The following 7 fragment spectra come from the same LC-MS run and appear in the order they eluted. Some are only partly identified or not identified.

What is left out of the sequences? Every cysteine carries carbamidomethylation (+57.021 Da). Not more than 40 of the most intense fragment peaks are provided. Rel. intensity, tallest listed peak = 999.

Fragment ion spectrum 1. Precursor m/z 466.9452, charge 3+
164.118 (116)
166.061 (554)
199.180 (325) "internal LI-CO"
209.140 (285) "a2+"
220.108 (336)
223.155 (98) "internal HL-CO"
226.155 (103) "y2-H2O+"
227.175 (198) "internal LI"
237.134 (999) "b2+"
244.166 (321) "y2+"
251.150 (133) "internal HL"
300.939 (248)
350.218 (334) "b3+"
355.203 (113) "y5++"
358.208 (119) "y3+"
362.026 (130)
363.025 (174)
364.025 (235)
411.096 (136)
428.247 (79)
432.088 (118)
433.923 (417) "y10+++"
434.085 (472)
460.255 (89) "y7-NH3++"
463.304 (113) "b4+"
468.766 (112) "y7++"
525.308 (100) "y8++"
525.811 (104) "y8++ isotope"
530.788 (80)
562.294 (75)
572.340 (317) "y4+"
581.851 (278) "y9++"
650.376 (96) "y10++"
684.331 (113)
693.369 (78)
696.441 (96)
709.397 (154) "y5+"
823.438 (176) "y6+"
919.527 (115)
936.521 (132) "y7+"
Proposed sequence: VHLIINHK(hib)NPK
Chance of being right: 0.90
Observed mass: 1397.814 Da
Residues whose order the peaks leave open: P10-K11

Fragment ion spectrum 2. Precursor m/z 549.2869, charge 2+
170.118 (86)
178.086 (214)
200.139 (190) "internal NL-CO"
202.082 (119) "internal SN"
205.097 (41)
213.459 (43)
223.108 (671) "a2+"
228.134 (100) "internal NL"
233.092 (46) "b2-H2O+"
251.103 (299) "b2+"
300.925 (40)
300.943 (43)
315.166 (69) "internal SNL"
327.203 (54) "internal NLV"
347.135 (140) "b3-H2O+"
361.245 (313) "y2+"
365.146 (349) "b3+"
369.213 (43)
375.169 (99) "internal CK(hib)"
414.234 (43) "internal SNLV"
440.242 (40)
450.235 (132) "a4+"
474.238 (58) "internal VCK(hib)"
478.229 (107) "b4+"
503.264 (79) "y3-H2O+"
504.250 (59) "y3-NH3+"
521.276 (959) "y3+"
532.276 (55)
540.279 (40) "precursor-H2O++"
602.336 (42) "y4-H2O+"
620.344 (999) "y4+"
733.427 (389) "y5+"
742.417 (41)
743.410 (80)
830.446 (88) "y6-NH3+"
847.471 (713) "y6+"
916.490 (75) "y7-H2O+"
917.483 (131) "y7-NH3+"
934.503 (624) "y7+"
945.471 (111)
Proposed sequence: YSNLVCK(hib)K
Chance of being right: 0.85
Observed mass: 1096.559 Da
Residues whose order the peaks leave open: K7-K8

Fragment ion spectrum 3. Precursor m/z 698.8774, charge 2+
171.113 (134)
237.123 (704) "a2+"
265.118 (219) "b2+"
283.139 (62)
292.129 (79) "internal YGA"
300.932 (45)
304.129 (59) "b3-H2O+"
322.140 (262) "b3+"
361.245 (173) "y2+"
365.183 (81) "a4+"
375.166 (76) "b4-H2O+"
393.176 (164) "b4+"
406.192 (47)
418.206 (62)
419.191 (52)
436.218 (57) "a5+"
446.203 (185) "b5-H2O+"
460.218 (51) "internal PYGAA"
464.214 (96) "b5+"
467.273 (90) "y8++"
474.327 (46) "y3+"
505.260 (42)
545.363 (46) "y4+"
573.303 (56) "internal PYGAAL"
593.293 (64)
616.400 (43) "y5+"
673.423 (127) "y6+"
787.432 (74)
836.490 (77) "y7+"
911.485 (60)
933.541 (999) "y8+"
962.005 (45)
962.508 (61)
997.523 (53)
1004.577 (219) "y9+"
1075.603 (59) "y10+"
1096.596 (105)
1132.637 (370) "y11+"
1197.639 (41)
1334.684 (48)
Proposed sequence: TYGAAPYGAALK(hib)K
Chance of being right: 0.45
Runners-up: TYGAAPYGAAIK(hib)K, probability 0.45
Observed mass: 1395.740 Da

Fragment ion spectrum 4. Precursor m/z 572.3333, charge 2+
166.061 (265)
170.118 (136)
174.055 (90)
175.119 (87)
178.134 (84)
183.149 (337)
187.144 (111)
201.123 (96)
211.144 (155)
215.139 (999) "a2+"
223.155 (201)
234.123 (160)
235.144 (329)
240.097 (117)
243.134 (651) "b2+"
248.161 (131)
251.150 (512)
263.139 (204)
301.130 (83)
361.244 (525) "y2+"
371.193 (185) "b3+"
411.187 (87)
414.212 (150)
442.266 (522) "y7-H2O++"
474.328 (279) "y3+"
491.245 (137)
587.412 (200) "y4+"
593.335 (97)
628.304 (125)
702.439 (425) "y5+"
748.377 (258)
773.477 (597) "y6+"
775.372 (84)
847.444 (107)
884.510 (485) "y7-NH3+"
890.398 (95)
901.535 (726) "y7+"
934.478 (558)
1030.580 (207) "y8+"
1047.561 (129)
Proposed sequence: LEQADLLK(hib)K
Chance of being right: 0.85
Observed mass: 1142.652 Da
Residues whose order the peaks leave open: K8-K9

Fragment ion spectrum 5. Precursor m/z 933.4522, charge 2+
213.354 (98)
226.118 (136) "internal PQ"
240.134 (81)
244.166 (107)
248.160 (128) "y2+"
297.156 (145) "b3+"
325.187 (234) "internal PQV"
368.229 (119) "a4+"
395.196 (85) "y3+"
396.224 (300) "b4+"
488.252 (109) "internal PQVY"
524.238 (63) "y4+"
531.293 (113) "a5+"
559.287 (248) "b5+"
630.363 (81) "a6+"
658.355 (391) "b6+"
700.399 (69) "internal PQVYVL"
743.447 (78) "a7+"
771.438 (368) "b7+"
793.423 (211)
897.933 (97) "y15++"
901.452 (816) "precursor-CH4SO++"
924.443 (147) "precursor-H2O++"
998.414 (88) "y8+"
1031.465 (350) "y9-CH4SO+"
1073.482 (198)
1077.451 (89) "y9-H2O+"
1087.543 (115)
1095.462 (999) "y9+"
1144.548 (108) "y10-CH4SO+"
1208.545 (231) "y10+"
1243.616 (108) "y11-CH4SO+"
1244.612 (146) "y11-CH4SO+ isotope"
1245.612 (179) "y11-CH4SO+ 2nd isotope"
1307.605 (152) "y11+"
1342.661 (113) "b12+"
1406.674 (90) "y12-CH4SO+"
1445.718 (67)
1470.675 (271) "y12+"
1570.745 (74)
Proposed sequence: APQVYVLPPPEEEM(ox)TK, carrying a sodium ion in place of a proton (+21.982 Da) at an undetermined site
Chance of being right: 0.90
Observed mass: 1864.890 Da

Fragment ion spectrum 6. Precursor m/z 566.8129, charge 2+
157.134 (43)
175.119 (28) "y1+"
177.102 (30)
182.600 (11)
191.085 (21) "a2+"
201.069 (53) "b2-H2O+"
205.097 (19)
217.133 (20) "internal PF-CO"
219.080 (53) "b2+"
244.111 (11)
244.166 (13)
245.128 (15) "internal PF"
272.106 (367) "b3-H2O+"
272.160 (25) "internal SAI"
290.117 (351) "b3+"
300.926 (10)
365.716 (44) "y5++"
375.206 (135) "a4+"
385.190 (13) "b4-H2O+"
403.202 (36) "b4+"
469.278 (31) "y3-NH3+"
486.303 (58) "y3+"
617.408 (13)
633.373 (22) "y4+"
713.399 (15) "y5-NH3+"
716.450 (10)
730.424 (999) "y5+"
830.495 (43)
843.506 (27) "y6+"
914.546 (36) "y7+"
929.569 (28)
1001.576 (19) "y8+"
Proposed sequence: MSAIPFPK(hib)R
Chance of being right: 0.90
Observed mass: 1131.611 Da
Residues whose order the peaks leave open: P7-K8

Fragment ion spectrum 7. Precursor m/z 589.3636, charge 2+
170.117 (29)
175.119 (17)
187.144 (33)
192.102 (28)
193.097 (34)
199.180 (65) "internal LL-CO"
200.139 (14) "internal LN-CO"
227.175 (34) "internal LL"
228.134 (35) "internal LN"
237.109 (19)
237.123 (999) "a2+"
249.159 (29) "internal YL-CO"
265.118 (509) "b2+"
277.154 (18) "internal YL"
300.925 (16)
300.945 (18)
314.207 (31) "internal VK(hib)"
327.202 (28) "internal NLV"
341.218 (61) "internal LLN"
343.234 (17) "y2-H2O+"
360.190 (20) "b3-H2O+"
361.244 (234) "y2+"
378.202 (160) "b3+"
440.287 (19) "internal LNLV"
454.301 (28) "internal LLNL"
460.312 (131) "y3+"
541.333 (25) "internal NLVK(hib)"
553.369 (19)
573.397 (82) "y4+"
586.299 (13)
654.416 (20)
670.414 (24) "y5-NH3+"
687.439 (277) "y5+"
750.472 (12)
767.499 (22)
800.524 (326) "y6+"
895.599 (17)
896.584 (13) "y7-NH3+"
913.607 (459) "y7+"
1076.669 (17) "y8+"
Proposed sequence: TYLLNLVK(hib)K
Chance of being right: 0.90
Observed mass: 1176.713 Da
Residues whose order the peaks leave open: K8-K9

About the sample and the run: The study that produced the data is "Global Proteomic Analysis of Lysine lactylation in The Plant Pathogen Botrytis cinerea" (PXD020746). Proteome-wide survey of lysine lactylation in the necrotrophic plant pathogen Botrytis cinerea. Mycelial proteins from a pooled set of cultures were digested, lactylated peptides were enriched with a pan anti-lactyllysine antibody and identified by LC-MS/MS; there is no comparison between conditions. The sample: organism: Botrytis cinerea; strain: B05.10; material: mycelium; genotype: wild type; medium: YEPD; extract: anti-lactyllysine enriched tryptic peptides. Proteins were cut into peptides with trypsin. Note that the data were acquired on Q Exactive HF with HCD fragmentation.